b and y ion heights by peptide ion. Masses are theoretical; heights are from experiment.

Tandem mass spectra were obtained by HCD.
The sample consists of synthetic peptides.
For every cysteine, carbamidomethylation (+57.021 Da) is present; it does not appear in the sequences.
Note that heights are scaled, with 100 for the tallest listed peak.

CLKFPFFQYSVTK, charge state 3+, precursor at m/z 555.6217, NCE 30
147.113: 13 "y1"
248.160: 33 "y2"
274.122: 11 "b2"
299.166: 2 "y5²⁺"
323.673: 45 "b5²⁺"
347.229: 12 "y3"
363.195: 1 "y6²⁺"
397.207: 20 "b6²⁺"
402.217: 12 "b3"
434.261: 37 "y4"
436.729: 9 "y7²⁺"
470.741: 7 "b7²⁺"
534.770: 4 "b8²⁺"
549.285: 76 "b4"
558.790: 6 "y9²⁺"
597.324: 100 "y5"
632.324: 6 "y10²⁺"
646.338: 19 "b5"
696.372: 12 "y11²⁺"
709.352: 12 "b11²⁺"
725.383: 70 "y6"
793.407: 75 "b6"
872.451: 79 "y7"
940.475: 14 "b7"
1019.520: 8 "y8"
1068.534: 5 "b8"
1116.572: 10 "y9"

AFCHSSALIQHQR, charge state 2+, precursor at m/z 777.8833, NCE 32
175.119: 16 "y1"
219.113: 9 "b2"
303.178: 14 "y2"
379.143: 19 "b3"
440.236: 20 "y3"
516.202: 13 "b4"
520.286: 3 "y9²⁺"
568.295: 33 "y4"
588.815: 41 "y10²⁺"
603.234: 14 "b5"
668.831: 37 "y11²⁺"
681.379: 27 "y5"
690.266: 6 "b6"
742.365: 9 "y12²⁺"
761.304: 12 "b7"
794.463: 26 "y6"
865.500: 26 "y7"
874.388: 11 "b8"
952.532: 57 "y8"
987.472: 10 "b9"
1039.564: 100 "y9"
1115.530: 4 "b10"
1176.623: 35 "y10"
1252.589: 2 "b11"
1336.654: 9 "y11"
1380.648: 4 "b12"

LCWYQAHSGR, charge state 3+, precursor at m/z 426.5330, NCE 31
175.119: 88 "y1"
232.140: 10 "y2"
264.138: 8 "y5²⁺"
274.122: 22 "b2"
319.172: 48 "y3"
409.699: 44 "y7²⁺"
456.231: 51 "y4"
502.738: 9 "y8²⁺"
527.268: 81 "y5"
655.327: 88 "y6"
818.390: 100 "y7"

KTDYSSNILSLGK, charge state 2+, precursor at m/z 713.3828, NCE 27
147.113: 19 "y1"
204.134: 70 "y2"
230.150: 23 "b2"
317.218: 35 "y3"
345.177: 39 "b3"
404.250: 71 "y4"
455.219: 6 "b8²⁺"
508.240: 16 "b4"
517.334: 29 "y5"
555.277: 9 "b10²⁺"
595.272: 8 "b5"
630.419: 10 "y6"
640.330: 3 "b12²⁺"
649.335: 3 "y12²⁺"
744.461: 8 "y7"
796.347: 10 "b7"
831.493: 28 "y8"
909.431: 29 "b8"
918.525: 57 "y9"
1022.515: 33 "b9"
1081.589: 53 "y10"
1109.547: 30 "b10"
1196.616: 73 "y11"
1222.631: 27 "b11"
1279.653: 19 "b12"
1297.663: 100 "y12"

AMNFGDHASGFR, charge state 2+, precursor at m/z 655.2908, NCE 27
175.119: 12 "y1"
203.085: 20 "b2"
317.128: 37 "b3"
322.187: 3 "y2"
337.672: 4 "y6²⁺"
379.209: 10 "y3"
423.696: 10 "y8²⁺"
464.196: 7 "b4"
466.241: 27 "y4"
497.230: 36 "y9²⁺"
537.278: 22 "y5"
554.252: 100 "y10²⁺"
619.772: 34 "y11²⁺"
636.245: 3 "b6"
674.337: 44 "y6"
773.304: 9 "b7"
789.364: 17 "y7"
844.341: 9 "b8"
846.385: 90 "y8"
931.373: 4 "b9"
993.454: 40 "y9"
1107.497: 45 "y10"
1135.463: 4 "b11"

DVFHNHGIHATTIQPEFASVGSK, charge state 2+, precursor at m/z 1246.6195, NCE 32
147.113: 3 "y1"
234.145: 5 "y2"
291.166: 28 "y3"
390.235: 23 "y4"
477.267: 37 "y5"
499.230: 18 "b4"
548.304: 27 "y6"
613.273: 31 "b5"
615.294: 5 "b11²⁺"
665.818: 4 "b12²⁺"
695.372: 22 "y7"
750.332: 21 "b6"
786.389: 29 "b14²⁺"
786.904: 22 "y15²⁺"
807.353: 23 "b7"
824.415: 6 "y8"
834.916: 3 "b15²⁺"
899.437: 12 "b16²⁺"
920.437: 33 "b8"
921.468: 100 "y9"
972.971: 11 "b17²⁺"
997.508: 10 "y19²⁺"
1008.490: 11 "b18²⁺"
1049.526: 17 "y10"
1052.006: 8 "b19²⁺"
1057.496: 23 "b9"
1066.038: 10 "y20²⁺"
1101.540: 6 "b20²⁺"
1128.533: 17 "b10"
1139.572: 6 "y21²⁺"
1162.610: 5 "y11"
1189.106: 6 "y22²⁺"
1229.581: 19 "b11"
1263.658: 6 "y12"
1330.629: 4 "b12"
1364.706: 10 "y13"
1435.743: 12 "y14"
1443.713: 20 "b13"
1571.771: 47 "b14"
1572.802: 53 "y15"
1742.907: 10 "y17"
1797.867: 4 "b16"
1879.966: 6 "y18"

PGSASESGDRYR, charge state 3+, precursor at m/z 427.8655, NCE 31
155.081: 7 "b2"
175.119: 3 "y1"
242.114: 3 "b3"
247.645: 4 "y3²⁺"
377.186: 8 "y6²⁺"
485.223: 9 "y8²⁺"
494.283: 3 "y3"
520.741: 6 "y9²⁺"
564.257: 31 "y10²⁺"
592.768: 100 "y11²⁺"

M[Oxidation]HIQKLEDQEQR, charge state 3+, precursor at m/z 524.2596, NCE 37
175.119: 36 "y1"
285.102: 47 "b2"
303.178: 40 "y2"
384.215: 6 "b6²⁺"
398.186: 31 "b3"
432.220: 35 "y3"
448.737: 3 "b7²⁺"
506.250: 2 "b8²⁺"
523.267: 20 "y8²⁺"
526.244: 26 "b4"
560.279: 90 "y4"
570.279: 5 "b9²⁺"
587.297: 8 "y9²⁺"
643.839: 15 "y10²⁺"
654.339: 9 "b5"
675.306: 91 "y5"
712.368: 9 "y11²⁺"
804.348: 100 "y6"
896.466: 4 "b7"
917.432: 57 "y7"
1045.527: 23 "y8"
1173.586: 7 "y9"

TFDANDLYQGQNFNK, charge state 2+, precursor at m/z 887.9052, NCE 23
147.113: 9 "y1"
249.123: 24 "b2"
261.156: 26 "y2"
364.150: 39 "b3"
408.224: 16 "y3"
435.187: 17 "b4"
522.267: 33 "y4"
549.230: 9 "b5"
650.326: 9 "y5"
664.257: 23 "b6"
670.815: 1 "y11²⁺"
706.334: 5 "y12²⁺"
707.347: 86 "y6"
763.847: 10 "y13²⁺"
777.341: 15 "b7"
835.406: 65 "y7"
837.381: 5 "y14²⁺"
940.405: 15 "b8"
998.469: 100 "y8"
1068.463: 11 "b9"
1111.553: 34 "y9"
1125.485: 3 "b10"
1226.580: 28 "y10"
1253.543: 5 "b11"
1340.623: 26 "y11"
1367.586: 4 "b12"
1411.660: 10 "y12"
1514.655: 3 "b13"
1526.687: 16 "y13"

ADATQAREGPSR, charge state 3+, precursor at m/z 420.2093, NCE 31
175.119: 8 "y1"
187.071: 17 "b2"
258.108: 2 "b3"
351.188: 1 "y6²⁺"
386.707: 11 "y7²⁺"
416.225: 11 "y4"
450.736: 21 "y8²⁺"
501.260: 33 "y9²⁺"
536.778: 100 "y10²⁺"
545.268: 6 "y5"
594.292: 59 "y11²⁺"

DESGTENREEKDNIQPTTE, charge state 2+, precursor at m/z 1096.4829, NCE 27
148.060: 1 "y1"
245.077: 2 "b2"
249.108: 11 "y2"
350.156: 4 "y3"
447.209: 100 "y4"
490.178: 1 "b5"
575.267: 16 "y5"
619.221: 1 "b6"
688.351: 1 "y6"
733.263: 1 "b7"
752.811: 2 "b13²⁺"
787.376: 4 "y13²⁺"
802.394: 3 "y7"
809.353: 3 "b14²⁺"
851.898: 1 "y14²⁺"
873.382: 27 "b15²⁺"
889.365: 2 "b8"
902.421: 1 "y15²⁺"
917.421: 2 "y8"
921.909: 6 "b16²⁺"
930.932: 2 "y16²⁺"
972.432: 13 "b17²⁺"
974.448: 13 "y17²⁺"
1018.407: 5 "b9"
1022.956: 15 "b18²⁺"
1038.969: 22 "y18²⁺"
1045.516: 5 "y9"
1147.450: 9 "b10"
1174.559: 2 "y10"
1275.545: 5 "b11"
1303.601: 1 "y11"
1390.572: 6 "b12"
1504.615: 2 "b13"
1573.745: 1 "y13"
1617.699: 10 "b14"
1745.757: 28 "b15"

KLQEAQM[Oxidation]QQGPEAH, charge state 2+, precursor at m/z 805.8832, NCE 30
156.077: 100 "y1"
227.114: 42 "y2"
242.186: 5 "b2"
370.245: 17 "b3"
453.209: 24 "y4"
499.287: 9 "b4"
510.231: 55 "y5"
570.325: 13 "b5"
621.264: 11 "y11²⁺"
638.289: 7 "y6"
685.294: 12 "y12²⁺"
698.383: 14 "b6"
728.348: 4 "b13²⁺"
741.836: 8 "y13²⁺"
766.348: 7 "y7"
845.419: 7 "b7"
913.383: 12 "y8"
973.477: 10 "b8"
1041.442: 9 "y9"
1101.536: 20 "b9"
1112.479: 19 "y10"
1158.557: 13 "b10"
1241.521: 11 "y11"
1384.653: 5 "b12"
1455.690: 11 "b13"

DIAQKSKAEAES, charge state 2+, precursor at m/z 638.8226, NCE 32
106.050: 7 "y1"
229.118: 100 "b2"
235.092: 11 "y2"
300.155: 32 "b3"
306.130: 8 "y3"
421.740: 2 "b8²⁺"
425.219: 4 "y8²⁺"
428.214: 16 "b4"
435.172: 3 "y4"
486.261: 8 "b9²⁺"
489.249: 8 "y9²⁺"
506.209: 3 "y5"
521.780: 11 "b10²⁺"
524.767: 59 "y10²⁺"
556.309: 4 "b5"
581.309: 18 "y11²⁺"
586.301: 29 "b11²⁺"
634.304: 12 "y6"
643.341: 10 "b6"
721.336: 43 "y7"
771.436: 9 "b7"
842.473: 11 "b8"
849.431: 59 "y8"
971.516: 23 "b9"
977.490: 20 "y9"
1042.553: 17 "b10"
1048.527: 45 "y10"
1171.595: 2 "b11"

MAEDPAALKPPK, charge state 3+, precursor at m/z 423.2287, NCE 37
147.113: 20 "y1"
171.113: 2 "y3²⁺"
203.085: 8 "b2"
244.166: 30 "y2"
332.127: 1 "b3"
341.218: 100 "y3"
362.739: 1 "y7²⁺"
411.266: 13 "y8²⁺"
447.154: 5 "b4"
468.779: 1 "y9²⁺"
469.313: 8 "y4"
533.301: 1 "y10²⁺"
582.397: 4 "y5"
615.244: 1 "b6"
653.434: 13 "y6"
724.472: 10 "y7"
821.524: 5 "y8"
936.551: 1 "y9"